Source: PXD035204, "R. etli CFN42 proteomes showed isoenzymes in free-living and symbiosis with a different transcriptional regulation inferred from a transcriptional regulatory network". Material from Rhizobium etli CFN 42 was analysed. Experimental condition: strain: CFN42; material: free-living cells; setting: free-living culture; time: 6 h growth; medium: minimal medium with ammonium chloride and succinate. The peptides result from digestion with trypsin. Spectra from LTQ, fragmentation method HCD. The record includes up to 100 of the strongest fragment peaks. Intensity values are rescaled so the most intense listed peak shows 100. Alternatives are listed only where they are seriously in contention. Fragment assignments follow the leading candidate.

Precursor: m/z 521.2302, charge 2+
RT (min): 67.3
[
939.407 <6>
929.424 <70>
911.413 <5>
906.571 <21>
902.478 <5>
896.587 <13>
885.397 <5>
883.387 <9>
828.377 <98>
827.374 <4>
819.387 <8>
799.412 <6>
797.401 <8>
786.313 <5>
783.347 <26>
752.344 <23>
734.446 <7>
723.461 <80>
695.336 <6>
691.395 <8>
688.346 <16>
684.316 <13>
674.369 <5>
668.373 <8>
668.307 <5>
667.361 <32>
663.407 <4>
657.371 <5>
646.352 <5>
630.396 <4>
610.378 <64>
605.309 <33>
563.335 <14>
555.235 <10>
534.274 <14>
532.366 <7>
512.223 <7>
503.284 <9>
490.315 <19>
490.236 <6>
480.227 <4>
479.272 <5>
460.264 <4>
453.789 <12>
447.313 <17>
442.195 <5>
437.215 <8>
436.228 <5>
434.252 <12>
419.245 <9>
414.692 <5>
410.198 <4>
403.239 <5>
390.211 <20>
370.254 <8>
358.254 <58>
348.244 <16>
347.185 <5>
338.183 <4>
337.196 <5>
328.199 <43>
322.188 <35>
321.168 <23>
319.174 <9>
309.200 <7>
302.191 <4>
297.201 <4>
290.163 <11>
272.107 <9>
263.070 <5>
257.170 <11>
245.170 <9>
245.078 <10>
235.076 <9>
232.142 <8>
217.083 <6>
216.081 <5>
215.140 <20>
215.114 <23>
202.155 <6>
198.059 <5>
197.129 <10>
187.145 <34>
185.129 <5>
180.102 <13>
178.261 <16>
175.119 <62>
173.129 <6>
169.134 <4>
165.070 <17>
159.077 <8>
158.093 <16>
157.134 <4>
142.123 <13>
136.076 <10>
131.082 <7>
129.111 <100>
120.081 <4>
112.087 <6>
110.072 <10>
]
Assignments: 175.119: y1 | 419.245: y3 | 534.274: y4 | 605.309: y5 | 752.344: y6 | 883.387: y7 | 442.195: y7++ | 159.077: b2 | 158.093: y1-NH3 | 688.346: y6-CH4SO | 819.387: y7-CH4SO | 410.198: y7-CH4SO++ | 272.107: b3-H2O | 131.082: a2 | 512.223: p-H2O++ | 112.087: Imm-R-NH3
Peptide matches:
1) GTMM(+15.99)ADMLR, 0.90
Mods: oxidation on M4
Formula: C40H72N12O14S3
Error: +0.5 ppm
Share of listed intensity explained: 16%
Bond coverage: 6 of 8
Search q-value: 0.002
Precursor neutral mass: 1040.446 Da
Order not fixed by the main ion series: G1-T2, M7-L8